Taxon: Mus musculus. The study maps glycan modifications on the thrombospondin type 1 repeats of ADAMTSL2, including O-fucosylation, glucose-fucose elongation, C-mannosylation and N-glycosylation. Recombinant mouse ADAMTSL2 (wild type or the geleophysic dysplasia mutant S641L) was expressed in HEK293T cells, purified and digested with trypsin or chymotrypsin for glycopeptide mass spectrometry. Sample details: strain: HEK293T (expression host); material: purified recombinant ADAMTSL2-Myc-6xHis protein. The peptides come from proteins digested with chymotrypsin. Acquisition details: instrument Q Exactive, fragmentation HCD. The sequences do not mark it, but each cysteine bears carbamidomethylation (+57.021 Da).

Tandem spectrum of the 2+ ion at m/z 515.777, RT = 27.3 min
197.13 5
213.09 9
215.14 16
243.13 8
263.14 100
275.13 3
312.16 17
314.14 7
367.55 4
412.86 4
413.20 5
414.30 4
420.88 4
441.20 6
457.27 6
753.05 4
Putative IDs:
- EIITPDVPF: 80%
Labelled peaks: VP internal 197.13; PD internal 213.09; a2 215.14; b2 243.13; y2 263.14; PDV internal 312.16; TPD internal 314.14; TPDV internal 413.20; b4 457.27